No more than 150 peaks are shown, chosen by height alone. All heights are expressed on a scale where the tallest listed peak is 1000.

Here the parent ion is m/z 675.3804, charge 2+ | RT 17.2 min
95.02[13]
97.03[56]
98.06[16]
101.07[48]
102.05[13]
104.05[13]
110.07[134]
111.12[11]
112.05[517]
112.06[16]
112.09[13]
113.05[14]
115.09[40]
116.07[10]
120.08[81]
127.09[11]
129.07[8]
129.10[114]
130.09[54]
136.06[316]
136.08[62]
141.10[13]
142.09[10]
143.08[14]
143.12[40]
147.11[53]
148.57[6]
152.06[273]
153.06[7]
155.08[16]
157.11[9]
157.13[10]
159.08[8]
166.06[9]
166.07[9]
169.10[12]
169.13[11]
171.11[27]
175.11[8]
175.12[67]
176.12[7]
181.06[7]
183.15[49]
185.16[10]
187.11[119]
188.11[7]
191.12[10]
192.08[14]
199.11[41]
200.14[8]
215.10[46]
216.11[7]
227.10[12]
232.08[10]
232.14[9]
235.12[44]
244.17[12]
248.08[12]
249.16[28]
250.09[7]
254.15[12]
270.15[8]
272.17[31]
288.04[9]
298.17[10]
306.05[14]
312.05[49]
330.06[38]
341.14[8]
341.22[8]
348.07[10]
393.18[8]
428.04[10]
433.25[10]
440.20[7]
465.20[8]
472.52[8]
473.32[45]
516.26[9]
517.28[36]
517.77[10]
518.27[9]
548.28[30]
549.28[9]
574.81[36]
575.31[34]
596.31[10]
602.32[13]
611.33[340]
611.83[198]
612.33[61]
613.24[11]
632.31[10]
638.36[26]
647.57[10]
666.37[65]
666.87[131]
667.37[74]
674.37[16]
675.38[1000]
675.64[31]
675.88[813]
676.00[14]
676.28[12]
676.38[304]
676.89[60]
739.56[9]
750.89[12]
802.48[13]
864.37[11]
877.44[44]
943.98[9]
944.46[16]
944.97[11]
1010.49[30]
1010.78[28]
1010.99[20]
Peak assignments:
| m/z | ion |
|---|---|
| 112.09 | Imm-R-NH3 |
| 129.10 | y1-H2O+ |
| 130.09 | y1-NH3+ |
| 136.08 | Imm-Y |
| 147.11 | y1+ |
| 200.14 | y2-H2O+ |
| 249.16 | a2+ |
| 433.25 | b3+ |
| 473.32 | y4+ |
| 517.28 | b8++ |
| 517.77 | b8++ iso1 |
| 518.27 | b8++ iso2 |
| 548.28 | b4+ |
| 549.28 | b4+ iso1 |
| 602.32 | b10++ |
| 666.37 | precursor-H2O++ |
| 666.87 | precursor-NH3++ |
| 667.37 | precursor-NH3++ iso1 |
| 675.38 | precursor++ |
| 675.88 | precursor++ iso1 |
| 676.38 | precursor++ iso2 |
| 676.89 | precursor++ iso3 |
| 802.48 | y7+ |
| 877.44 | b7+ |
Call: YLRDLTDRVAK (high)
Formula: C59H100N18O18 | Precursor mass error: -0.0 ppm | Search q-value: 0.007 | Source protein: Pyruvate, phosphate dikinase (CCNA_01538, A0A0H3C7L8) | Order not shown by the fragments: Y1-R3, L5-D7, V9-A10

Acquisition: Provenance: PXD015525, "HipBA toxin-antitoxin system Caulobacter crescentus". This one is from Caulobacter vibrioides NA1000. The sample: strain: NA1000; material: cells; genotype: wild type; time: exponential phase; medium: PYE; extract: SCX fraction, IMAC phosphopeptide enrichment. The proteins were cleaved with trypsin. The spectra come from Q Exactive, and fragmentation was by HCD.